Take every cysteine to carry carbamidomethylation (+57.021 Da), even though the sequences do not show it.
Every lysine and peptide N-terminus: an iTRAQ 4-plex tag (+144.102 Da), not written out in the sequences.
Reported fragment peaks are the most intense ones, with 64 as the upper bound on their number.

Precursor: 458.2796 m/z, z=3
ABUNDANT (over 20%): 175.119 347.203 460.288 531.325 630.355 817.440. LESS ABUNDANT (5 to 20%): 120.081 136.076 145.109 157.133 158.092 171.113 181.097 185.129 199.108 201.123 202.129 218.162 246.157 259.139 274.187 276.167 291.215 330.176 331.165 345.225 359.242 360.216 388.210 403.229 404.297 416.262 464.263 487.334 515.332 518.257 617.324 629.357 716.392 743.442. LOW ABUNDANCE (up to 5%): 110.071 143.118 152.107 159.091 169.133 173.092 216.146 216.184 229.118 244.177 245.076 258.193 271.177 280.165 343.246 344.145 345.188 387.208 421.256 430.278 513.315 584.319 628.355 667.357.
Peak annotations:
int. LG-28: 143.118
whole tag: 145.109
int. AL-28: 157.133
y1-17: 158.092
int. LG: 171.113
int. AT: 173.092
y1: 175.119
int. AL: 185.129
int. DL-28: 201.123
a1: 218.162
int. DL: 229.118
b1: 246.157
y2-17: 259.139
y2: 276.167
y3-17: 330.176
y3: 347.203
b2: 359.242
b3: 416.262
y4: 460.288
a4: 487.334
y5-18: 513.315
b4: 515.332
y5: 531.325
b5: 630.355
b6: 743.442
Peptide call: TLGVDLVALATR - firm, 99%
Monoisotopic mass: 1371.8207 Da
Mass error: -2.7 ppm
Intensity explained: 63%
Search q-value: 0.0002
Protein match: Multifunctional protein CAD (Cad, B2RQC6)
Protein positions: 1229-1240
Neutral mass: 1371.817 Da
Stretches of unproven order: none

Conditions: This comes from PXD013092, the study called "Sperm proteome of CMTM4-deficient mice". Sample source (organism): Mus musculus. Sample details: material: sperm; itraq mix: Cmtm4 knockout and wild type. Enzyme used for proteolysis: trypsin. Instrument: Q Exactive.